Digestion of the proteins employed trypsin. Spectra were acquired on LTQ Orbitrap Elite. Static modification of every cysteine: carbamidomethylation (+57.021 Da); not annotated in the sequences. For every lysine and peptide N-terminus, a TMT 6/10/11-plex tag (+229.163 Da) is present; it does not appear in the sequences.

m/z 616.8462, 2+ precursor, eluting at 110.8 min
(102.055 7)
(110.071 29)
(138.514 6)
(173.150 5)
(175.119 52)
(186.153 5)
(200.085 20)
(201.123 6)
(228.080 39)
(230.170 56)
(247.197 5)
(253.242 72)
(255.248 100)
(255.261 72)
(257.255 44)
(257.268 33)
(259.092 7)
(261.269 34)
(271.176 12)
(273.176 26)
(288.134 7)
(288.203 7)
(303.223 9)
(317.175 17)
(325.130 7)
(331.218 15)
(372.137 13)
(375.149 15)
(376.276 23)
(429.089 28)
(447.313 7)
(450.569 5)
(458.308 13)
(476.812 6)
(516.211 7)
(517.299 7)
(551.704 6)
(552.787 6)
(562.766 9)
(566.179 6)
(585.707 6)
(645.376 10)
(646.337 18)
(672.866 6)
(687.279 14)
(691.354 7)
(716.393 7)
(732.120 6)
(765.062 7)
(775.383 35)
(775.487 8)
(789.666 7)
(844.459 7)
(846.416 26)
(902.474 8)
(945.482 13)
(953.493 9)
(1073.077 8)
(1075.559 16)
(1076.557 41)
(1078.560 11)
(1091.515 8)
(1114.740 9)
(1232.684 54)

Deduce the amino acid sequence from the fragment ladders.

With m/z 616.8462 and charge 2+, the precursor has a neutral mass of 1231.678 Da.

y ladder, read from the C-terminal end, beginning with water plus a proton (19.018):
y1 175.119: +156.101 = R
y2 288.203: +113.084 = L/I
y4 458.308: +170.105 = a gap that may be A + V, or G + L/I (this step gives no order)
y6 716.393: +258.085 = tentatively E + E
y7 902.474: +186.081 = W
Subtract the last y ion from the whole peptide (MH+): 330.21 = T with the terminal +229.16

b ladder, read from the N-terminal end, beginning with a proton (1.007):
b1 331.218: +330.211 = T with the terminal +229.16
b2 517.299: +186.081 = W
b3 646.337: +129.038 = E
b4 775.383: +129.046 = E
b5 846.416: +71.033 = A
b6 945.482: +99.066 = V
How far from the last b ion to MH+ minus water? 269.19 = a gap that may be L/I + R (this step gives no order)

With a calculated mass of 1231.676 Da, TWEEAVLR is the matched peptide. Telling L from I takes more than these masses.

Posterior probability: 99%
Peak assignments: {"102.055": "E immonium", "175.119": "y1", "230.170": "cleaved tag", "271.176": "y2-NH3", "288.203": "y2", "303.223": "a1", "331.218": "b1", "458.308": "y4", "517.299": "b2", "646.337": "b3", "716.393": "y6", "775.383": "b4", "846.416": "b5", "902.474": "y7", "945.482": "b6", "1232.684": "p"}